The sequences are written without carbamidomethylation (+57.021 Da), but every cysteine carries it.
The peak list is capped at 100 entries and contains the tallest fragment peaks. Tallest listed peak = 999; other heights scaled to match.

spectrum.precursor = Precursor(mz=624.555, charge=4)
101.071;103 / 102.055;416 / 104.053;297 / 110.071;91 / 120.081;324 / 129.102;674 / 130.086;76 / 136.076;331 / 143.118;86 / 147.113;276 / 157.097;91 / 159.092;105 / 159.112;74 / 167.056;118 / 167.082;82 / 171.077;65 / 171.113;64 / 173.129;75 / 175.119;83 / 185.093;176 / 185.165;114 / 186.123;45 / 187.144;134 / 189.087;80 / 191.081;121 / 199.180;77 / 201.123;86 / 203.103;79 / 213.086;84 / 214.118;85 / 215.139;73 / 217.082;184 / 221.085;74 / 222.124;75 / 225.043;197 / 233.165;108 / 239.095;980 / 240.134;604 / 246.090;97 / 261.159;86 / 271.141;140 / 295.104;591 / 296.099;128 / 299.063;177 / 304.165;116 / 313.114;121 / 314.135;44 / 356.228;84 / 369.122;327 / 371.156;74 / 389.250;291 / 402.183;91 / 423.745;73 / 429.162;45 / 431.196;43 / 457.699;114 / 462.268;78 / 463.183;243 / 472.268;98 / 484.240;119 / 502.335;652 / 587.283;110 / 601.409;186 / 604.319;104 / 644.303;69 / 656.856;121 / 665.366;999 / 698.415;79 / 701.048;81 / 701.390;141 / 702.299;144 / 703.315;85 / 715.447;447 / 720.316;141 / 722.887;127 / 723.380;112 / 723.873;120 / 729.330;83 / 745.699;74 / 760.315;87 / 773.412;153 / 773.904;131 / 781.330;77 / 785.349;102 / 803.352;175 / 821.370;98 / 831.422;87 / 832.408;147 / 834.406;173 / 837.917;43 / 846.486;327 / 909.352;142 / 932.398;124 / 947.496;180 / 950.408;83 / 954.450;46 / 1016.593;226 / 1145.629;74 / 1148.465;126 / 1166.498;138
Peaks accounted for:
665.366: y12^2
722.887: y13^2
773.412: y14^2
720.316: b6
821.370: b7
950.408: b8
1166.498: b10
656.856: y12-NH3^2
240.134: b2-H2O
587.283: b5-H2O
702.299: b6-H2O
803.352: b7-H2O
402.183: b7-H2O^2
932.398: b8-H2O
1148.465: b10-H2O
760.315: b14-NH3^2
102.055: a1
832.408: parent^3
314.135: int. TDP
371.156: int. PSEG
429.162: int. DPSE
431.196: int. EGLM
463.183: int. PSYD
484.240: int. PSEGL
104.053: immonium M
136.076: immonium Y
Candidates: {"EKPSYDTETDPSEGLMN(deam)VLKKI": "60%", "something else": "40%"}

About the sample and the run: Species sampled: Homo sapiens. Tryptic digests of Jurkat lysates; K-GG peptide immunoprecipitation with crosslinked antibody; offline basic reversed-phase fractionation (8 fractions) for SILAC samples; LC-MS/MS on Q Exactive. Sample conditions: extract: K-GG peptide immunoprecipitation; treatment: none. The technique used to fragment the peptides was HCD.